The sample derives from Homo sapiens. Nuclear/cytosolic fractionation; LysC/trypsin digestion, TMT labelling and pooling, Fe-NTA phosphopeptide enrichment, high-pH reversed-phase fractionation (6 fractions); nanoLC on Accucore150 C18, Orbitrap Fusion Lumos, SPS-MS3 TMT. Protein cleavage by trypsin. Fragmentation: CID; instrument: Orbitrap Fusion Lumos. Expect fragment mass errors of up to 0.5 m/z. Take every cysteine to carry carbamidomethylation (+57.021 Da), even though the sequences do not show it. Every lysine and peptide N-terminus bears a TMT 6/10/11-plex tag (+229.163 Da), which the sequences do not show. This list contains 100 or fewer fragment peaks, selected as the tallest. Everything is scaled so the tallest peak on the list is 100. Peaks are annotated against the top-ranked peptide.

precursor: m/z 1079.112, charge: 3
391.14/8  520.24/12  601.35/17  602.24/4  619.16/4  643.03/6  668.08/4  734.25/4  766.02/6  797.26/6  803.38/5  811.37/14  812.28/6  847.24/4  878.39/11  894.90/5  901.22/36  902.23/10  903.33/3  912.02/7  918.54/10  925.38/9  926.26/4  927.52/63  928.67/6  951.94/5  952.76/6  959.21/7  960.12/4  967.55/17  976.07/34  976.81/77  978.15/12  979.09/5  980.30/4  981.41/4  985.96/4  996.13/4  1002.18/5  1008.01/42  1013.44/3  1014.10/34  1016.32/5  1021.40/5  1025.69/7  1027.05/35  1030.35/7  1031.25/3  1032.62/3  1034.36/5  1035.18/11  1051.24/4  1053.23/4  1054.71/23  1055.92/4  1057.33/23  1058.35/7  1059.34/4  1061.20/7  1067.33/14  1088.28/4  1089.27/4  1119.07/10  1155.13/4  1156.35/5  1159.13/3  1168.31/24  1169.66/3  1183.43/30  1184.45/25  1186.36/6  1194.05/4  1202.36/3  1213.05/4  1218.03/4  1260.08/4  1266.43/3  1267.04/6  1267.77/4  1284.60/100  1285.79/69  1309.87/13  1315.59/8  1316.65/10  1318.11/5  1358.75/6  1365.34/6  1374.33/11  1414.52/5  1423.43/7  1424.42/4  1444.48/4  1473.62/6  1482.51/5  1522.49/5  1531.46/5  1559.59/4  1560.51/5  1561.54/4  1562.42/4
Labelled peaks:
391.14: y3
520.24: y4
619.16: y5
734.25: y6
901.22: y7
1057.33: y9
1186.36: y10
1315.59: y11
1444.48: y12
1559.59: y13
976.07: y16++
1027.05: y17++
1213.05: y20++
1318.11: y22++
601.35: b3
811.37: b5
925.38: b6
1054.71: b7
1183.43: b8
1284.60: b9
803.38: y7-H3PO4
1088.28: y10-H3PO4
967.55: y16-H2O++
978.15: y17-H3PO4++
912.02: b14-H3PO4++
1374.33: b22-H3PO4++
927.52: y16-H3PO4++ or y15++
1168.31: b18++ or y10-H2O
812.28: b5 isotope
902.23: y7 isotope
926.26: b6 isotope
1058.35: y9 isotope
1184.45: b8 isotope
1285.79: b9 isotope
1560.51: y13 isotope
Assignment: LEEPINEETPS[Phospho]QDEEEGVS[Phospho]DVESER
Conf.: 98%
Close rivals: -
PTMs: phosphorylation on S11 and phosphorylation on S19; Chemical formula: C123[13C]4H202N31[15N]O62P2; Calculated monoisotopic mass: 3234.3217 Da; Explained intensity: 57%; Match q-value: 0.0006